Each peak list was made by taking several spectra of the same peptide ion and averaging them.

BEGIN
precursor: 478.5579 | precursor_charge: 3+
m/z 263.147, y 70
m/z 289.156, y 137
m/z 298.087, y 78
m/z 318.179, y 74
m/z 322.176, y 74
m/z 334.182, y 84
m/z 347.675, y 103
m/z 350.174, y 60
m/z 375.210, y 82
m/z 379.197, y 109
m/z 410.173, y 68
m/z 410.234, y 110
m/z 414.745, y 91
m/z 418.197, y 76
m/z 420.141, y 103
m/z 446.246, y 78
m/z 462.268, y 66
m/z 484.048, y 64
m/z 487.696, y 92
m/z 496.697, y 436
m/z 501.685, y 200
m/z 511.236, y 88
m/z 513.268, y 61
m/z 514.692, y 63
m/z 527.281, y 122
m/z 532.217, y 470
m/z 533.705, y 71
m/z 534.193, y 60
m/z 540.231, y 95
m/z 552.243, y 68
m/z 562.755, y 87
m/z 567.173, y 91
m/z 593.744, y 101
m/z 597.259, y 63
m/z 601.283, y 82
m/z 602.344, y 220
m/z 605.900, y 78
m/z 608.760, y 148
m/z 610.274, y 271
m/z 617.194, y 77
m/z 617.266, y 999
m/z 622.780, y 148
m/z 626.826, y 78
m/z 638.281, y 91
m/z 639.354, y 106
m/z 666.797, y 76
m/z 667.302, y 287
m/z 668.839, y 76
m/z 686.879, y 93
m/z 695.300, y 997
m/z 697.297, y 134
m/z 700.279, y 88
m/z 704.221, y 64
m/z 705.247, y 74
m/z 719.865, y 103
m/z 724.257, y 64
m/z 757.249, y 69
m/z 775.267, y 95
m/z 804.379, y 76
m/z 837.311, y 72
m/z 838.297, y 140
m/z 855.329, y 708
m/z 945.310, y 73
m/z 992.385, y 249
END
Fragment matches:
289.156,y2
298.087,internal HC[Carbamidomethyl]
487.696,y8-H2O²⁺
496.697,y8²⁺
532.217,y9²⁺
617.266,y11²⁺
638.281,y5
666.797,y12²⁺
695.300,y6
837.311,y7-H2O
838.297,y7-NH3
855.329,y7
992.385,y8
Rank 1: TVGIAHC[Carbamidomethyl]GSFDNR
Match confidence: 99%
PTMs: carbamidomethylation on C7
Monoisotopic mass: 1432.6517 Da
Share of listed intensity explained: 48%
Order taken from the database: G3-I4, S9-D11, N12-R13

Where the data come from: This sample is of Zea mays origin. The spectra were recorded with CID fragmentation.